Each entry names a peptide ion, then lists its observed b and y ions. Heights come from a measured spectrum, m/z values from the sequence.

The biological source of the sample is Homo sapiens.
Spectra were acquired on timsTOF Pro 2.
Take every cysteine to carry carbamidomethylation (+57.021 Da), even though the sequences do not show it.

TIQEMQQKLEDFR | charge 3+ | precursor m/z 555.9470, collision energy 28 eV
215.139 51 b2
322.187 92 y2
343.198 67 b3
437.214 11 y3
532.280 59 y8^2+
550.792 100 b9^2+
566.257 50 y4
597.800 25 y9^2+
662.322 39 y10^2+
679.341 25 y5
726.351 22 y11^2+
807.436 22 y6
935.495 10 y7
1063.553 23 y8
1194.594 58 y9

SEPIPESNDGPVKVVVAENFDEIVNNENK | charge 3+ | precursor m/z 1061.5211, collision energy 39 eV
217.082 35 b2
314.135 56 b3
390.198 29 y3
427.219 73 b4
504.241 34 y4
524.271 100 b5
618.284 30 y5
717.353 66 y6
725.365 81 b14^2+
830.437 56 y7
859.952 16 b17^2+
959.479 27 y8
981.494 71 b19^2+
1055.029 28 b20^2+
1074.506 30 y9
1079.063 59 y19^2+
1107.574 87 y20^2+
1112.542 13 b21^2+
1165.087 14 y21^2+
1177.063 38 b22^2+
1222.109 28 y22^2+
1222.559 70 b12
1233.605 50 b23^2+
1283.140 45 b24^2+
1378.672 84 y25^2+
1464.660 29 y12
1483.741 66 y27^2+

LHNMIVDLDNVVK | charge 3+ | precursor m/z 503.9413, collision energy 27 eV
246.181 100 y2
251.150 54 b2
345.250 62 y3
365.193 39 b3
459.293 41 y4
496.234 44 b4
574.320 29 y5
609.318 58 b5
687.404 30 y6
802.430 49 y7
901.499 30 y8